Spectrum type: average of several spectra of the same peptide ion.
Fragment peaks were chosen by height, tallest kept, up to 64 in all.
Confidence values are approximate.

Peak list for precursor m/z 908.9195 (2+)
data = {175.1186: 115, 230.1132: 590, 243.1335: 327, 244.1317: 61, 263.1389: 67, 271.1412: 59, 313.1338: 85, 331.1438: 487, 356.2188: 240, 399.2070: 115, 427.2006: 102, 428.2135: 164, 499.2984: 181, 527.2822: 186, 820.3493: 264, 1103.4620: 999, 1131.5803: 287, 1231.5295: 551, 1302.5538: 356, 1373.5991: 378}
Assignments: 175.1186 (y1); 499.2984 (y4); 820.3493 (y6); 1103.4620 (y9); 1231.5295 (y11); 1302.5538 (y12); 1373.5991 (y13); 331.1438 (b3); 313.1338 (b3-H2O); 427.2006 (b4-NH3); 271.1412 (int AAGA)
Peptide call: QAMIAAGAPADC[Carbamidomethyl]E[Dioxidation]PQVR, very strong
PTMs: carbamidomethylation on C12 and dioxidation on E13; Theoretical neutral mass: 1815.8244 Da; Cleavages seen: 8 of 16; Species: Escherichia coli

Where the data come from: Sample organism: Escherichia coli. The spectra were recorded with HCD fragmentation.